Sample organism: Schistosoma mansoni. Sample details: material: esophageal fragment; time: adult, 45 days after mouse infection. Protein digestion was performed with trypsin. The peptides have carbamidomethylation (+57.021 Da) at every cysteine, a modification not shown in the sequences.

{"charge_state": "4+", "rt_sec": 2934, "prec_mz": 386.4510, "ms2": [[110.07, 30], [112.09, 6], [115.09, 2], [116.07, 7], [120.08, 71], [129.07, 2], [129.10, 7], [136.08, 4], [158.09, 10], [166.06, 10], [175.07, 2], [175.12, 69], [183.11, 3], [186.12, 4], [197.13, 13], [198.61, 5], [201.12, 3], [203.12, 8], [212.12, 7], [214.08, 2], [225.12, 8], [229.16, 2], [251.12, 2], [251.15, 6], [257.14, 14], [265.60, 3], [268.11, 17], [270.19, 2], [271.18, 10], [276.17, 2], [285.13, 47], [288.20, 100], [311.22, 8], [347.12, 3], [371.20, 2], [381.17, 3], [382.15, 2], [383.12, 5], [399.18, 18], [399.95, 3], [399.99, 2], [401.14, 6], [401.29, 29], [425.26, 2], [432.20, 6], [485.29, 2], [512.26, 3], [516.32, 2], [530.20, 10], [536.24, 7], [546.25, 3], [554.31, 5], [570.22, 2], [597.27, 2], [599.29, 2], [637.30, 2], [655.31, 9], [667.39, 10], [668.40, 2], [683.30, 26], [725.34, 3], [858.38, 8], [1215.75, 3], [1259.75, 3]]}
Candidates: {"FHFNHLSSGDLLR": "99%"}
Modifications: none
Bond coverage: 8 of 12
Precursor neutral mass: 1541.775 Da
Order taken from the database: F1-H2, L6-G9
Identified fragments: y1 at 175.12, y2 at 288.20, y3 at 401.29, y4 at 516.32, y10³⁺ at 371.20, b2 at 285.13, b3 at 432.20, b4 at 546.25, b5 at 683.30, y1-NH3 at 158.09, y2-H2O at 270.19, y2-NH3 at 271.18, a2 at 257.14, a5 at 655.31, internal SS at 175.07, internal LS-H2O at 183.11, internal LS at 201.12, internal HL at 251.15, internal SSGD at 347.12, internal HFN at 399.18, internal FNHL at 512.26, internal HFNH at 536.24, imm. H at 110.07, imm. R-NH3 at 112.09, imm. F at 120.08